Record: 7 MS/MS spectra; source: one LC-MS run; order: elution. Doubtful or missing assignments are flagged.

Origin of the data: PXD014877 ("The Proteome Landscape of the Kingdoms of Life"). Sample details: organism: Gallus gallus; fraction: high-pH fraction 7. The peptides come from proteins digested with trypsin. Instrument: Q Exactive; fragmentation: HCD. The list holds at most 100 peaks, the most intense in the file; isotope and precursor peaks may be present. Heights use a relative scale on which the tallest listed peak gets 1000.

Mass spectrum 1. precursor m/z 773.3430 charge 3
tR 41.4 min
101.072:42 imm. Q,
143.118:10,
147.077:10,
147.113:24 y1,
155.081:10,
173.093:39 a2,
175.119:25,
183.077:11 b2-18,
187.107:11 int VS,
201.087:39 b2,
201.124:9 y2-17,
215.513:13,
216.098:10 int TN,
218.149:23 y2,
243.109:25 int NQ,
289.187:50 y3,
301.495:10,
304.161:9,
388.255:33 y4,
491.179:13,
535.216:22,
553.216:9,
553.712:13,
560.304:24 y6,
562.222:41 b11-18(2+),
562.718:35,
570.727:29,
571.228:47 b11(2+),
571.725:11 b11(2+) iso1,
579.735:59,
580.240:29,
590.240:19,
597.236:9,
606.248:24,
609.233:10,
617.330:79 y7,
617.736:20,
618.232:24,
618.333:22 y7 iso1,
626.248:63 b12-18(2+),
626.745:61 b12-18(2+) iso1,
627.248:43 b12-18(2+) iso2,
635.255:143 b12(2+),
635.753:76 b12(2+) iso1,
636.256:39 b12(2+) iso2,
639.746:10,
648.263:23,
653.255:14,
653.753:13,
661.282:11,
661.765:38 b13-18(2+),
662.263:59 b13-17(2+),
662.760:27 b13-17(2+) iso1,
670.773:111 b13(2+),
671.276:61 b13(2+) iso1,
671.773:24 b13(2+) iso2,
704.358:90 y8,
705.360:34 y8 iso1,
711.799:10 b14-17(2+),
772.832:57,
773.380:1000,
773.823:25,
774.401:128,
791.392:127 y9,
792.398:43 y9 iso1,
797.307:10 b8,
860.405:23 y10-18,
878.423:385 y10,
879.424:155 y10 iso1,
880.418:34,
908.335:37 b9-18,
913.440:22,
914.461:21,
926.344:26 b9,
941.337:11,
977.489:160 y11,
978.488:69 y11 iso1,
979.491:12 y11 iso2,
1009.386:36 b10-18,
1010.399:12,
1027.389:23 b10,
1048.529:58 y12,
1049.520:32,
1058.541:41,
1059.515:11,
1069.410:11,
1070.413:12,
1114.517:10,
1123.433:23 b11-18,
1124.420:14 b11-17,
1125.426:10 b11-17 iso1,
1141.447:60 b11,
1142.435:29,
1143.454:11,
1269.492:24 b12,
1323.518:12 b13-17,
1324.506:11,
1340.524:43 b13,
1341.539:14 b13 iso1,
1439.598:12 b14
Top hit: EAAGSEHDETNQAVSSSGGDVAAK isolated at M+1 (secure)
Bond coverage: 16 of 23 | Taxon: Gallus gallus | Neutral mass: 2317.007 Da (M+1 peak)

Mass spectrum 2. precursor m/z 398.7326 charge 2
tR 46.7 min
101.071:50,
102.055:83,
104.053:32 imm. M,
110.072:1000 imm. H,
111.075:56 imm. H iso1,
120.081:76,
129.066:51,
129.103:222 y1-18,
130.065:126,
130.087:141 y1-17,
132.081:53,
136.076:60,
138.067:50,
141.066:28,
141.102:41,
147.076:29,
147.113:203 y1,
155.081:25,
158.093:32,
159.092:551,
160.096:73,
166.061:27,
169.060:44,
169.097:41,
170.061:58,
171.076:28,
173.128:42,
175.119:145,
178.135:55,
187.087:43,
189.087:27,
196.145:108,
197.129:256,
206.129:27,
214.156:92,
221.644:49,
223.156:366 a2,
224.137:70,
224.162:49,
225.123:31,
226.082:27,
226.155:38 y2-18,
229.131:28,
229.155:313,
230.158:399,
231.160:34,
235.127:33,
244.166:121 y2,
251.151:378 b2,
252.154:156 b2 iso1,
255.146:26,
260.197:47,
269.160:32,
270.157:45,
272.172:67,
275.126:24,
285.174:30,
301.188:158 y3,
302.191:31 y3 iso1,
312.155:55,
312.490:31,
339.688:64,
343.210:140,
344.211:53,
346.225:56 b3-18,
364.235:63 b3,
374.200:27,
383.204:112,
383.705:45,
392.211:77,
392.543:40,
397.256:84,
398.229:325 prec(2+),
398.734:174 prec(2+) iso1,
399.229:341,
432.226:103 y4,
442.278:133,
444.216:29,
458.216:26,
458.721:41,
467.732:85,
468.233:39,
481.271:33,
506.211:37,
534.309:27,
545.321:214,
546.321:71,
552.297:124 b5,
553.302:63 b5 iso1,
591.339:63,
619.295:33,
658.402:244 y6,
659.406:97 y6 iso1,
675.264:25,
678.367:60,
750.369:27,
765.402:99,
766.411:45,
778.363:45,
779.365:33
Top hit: HLIMGPK isolated at M+1 (secure)
Bond coverage: 6 of 6 | Taxon: Gallus gallus | Neutral mass: 795.451 Da (M+1 peak)

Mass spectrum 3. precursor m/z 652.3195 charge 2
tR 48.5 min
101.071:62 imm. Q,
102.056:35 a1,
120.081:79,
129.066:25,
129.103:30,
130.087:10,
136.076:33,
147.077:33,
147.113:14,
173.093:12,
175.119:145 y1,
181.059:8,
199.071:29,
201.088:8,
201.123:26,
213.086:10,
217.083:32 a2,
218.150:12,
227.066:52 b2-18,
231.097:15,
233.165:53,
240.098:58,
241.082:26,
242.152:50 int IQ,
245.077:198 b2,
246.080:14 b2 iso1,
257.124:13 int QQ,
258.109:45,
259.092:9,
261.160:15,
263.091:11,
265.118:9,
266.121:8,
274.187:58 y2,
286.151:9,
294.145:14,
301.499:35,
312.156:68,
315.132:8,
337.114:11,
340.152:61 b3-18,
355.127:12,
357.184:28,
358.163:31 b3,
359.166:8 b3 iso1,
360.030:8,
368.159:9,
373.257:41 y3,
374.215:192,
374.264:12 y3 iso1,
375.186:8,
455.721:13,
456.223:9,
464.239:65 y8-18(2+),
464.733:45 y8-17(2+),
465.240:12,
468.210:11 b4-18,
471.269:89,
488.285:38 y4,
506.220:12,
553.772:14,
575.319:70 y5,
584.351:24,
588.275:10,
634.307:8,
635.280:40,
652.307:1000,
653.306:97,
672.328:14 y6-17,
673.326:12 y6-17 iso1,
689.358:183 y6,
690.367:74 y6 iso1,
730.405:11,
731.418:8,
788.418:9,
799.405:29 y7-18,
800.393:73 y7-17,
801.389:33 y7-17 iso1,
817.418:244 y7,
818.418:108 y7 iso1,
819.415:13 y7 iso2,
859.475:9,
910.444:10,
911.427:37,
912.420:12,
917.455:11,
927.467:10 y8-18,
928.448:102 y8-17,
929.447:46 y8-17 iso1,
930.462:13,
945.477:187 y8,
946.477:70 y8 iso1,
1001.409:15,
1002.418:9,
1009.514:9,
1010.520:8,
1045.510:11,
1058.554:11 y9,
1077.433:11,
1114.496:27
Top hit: EDIQQNSDVVR isolated at M+1 (secure)
Bond coverage: 9 of 10 | Taxon: Gallus gallus | Neutral mass: 1302.624 Da (M+1 peak)

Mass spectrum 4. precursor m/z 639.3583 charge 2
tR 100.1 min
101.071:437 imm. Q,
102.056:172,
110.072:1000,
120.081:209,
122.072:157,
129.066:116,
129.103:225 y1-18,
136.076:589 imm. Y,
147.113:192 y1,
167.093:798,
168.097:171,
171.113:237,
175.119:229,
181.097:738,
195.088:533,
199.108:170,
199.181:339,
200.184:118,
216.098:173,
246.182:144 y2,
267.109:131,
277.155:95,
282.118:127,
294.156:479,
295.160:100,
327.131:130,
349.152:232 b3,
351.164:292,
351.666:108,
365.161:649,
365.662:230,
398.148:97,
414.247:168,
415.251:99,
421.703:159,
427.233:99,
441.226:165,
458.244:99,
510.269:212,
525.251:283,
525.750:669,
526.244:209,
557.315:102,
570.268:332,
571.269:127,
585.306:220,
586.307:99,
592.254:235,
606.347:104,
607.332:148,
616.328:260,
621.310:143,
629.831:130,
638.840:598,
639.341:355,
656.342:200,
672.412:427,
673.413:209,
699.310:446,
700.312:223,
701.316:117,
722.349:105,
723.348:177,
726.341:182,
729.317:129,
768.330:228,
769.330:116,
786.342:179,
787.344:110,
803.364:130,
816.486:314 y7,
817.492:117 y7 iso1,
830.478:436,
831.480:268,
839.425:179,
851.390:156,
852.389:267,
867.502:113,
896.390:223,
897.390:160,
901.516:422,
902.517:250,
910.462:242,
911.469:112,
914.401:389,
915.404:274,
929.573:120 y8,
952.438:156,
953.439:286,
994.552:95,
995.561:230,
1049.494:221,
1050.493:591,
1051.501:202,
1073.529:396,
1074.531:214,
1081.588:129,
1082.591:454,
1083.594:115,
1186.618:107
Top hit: YGQISE[+57.0215]VVVVK (outside chance)
Neutral mass: 1276.702 Da

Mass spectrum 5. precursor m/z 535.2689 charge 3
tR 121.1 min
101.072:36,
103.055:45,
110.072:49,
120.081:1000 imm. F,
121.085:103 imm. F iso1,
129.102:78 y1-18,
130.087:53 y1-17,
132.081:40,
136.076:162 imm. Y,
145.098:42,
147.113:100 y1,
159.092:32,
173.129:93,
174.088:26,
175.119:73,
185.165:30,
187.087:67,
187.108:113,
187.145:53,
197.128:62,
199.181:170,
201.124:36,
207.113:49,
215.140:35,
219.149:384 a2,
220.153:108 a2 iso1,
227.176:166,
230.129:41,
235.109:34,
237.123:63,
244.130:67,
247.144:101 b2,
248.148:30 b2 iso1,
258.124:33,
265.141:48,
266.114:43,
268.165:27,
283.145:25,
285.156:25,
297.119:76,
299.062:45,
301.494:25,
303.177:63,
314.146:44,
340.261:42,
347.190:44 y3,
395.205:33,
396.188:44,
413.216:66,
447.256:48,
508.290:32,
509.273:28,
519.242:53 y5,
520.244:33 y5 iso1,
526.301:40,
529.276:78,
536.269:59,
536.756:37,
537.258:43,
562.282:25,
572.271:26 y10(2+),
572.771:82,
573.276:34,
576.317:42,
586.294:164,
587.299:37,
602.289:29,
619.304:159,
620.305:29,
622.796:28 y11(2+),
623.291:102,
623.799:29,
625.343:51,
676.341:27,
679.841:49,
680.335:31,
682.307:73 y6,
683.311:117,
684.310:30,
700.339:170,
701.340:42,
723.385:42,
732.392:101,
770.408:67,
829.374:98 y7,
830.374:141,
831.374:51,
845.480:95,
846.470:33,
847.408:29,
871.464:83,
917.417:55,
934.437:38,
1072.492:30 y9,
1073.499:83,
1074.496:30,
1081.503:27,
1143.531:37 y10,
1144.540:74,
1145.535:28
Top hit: FVLTAGK[+58.0055]FYGDAEK (favoured)
Neutral mass: 1602.785 Da

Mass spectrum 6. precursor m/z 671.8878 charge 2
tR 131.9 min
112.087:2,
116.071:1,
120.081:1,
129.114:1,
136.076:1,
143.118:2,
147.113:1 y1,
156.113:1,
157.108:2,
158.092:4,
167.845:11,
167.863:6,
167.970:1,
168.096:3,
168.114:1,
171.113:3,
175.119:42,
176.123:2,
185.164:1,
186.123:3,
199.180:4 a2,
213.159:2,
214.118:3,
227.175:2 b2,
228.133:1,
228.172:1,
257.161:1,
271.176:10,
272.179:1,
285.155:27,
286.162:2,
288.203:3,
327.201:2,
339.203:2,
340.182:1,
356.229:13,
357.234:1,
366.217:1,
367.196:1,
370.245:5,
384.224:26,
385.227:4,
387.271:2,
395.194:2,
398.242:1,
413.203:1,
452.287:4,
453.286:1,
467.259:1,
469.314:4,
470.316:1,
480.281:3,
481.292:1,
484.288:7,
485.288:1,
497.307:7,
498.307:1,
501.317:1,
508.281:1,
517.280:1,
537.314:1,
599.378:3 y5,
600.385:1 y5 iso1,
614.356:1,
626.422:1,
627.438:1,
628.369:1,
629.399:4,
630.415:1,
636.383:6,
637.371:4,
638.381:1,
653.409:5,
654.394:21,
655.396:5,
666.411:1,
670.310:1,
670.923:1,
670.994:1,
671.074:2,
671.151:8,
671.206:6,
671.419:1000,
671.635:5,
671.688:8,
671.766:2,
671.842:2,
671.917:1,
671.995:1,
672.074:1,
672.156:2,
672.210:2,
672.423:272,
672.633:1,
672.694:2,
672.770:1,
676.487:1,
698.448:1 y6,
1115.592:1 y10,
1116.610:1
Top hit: LLDSSQVPELIK isolated at M+1 (uncertain)
Neutral mass: 1341.761 Da (M+1 peak)

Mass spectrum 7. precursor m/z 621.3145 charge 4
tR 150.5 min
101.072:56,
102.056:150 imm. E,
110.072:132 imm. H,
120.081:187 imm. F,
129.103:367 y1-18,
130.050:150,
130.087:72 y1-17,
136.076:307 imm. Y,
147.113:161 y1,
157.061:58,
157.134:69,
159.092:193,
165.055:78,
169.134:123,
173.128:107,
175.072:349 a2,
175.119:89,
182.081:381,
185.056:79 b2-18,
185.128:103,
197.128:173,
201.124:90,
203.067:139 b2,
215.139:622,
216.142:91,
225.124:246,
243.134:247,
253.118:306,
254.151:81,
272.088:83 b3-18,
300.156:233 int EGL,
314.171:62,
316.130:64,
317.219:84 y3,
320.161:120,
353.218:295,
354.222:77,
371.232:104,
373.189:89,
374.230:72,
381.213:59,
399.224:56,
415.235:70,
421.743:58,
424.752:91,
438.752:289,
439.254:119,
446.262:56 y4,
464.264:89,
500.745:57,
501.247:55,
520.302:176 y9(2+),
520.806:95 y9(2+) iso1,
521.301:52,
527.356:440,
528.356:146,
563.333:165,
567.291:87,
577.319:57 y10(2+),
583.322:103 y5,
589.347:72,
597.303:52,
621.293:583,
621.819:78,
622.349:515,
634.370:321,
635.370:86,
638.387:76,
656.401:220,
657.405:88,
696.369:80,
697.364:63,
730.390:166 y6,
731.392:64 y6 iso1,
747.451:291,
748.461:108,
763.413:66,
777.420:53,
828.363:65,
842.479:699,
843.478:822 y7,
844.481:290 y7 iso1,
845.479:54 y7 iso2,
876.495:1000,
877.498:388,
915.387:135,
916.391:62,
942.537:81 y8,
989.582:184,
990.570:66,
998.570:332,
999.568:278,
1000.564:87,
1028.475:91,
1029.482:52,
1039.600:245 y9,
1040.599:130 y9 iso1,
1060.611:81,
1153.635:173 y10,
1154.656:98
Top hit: N[+0.9840]SSAEYHVNNLVNPVLFHEGLK (probable)
Bond coverage: 10 of 21 | Taxon: Gallus gallus | Neutral mass: 2481.229 Da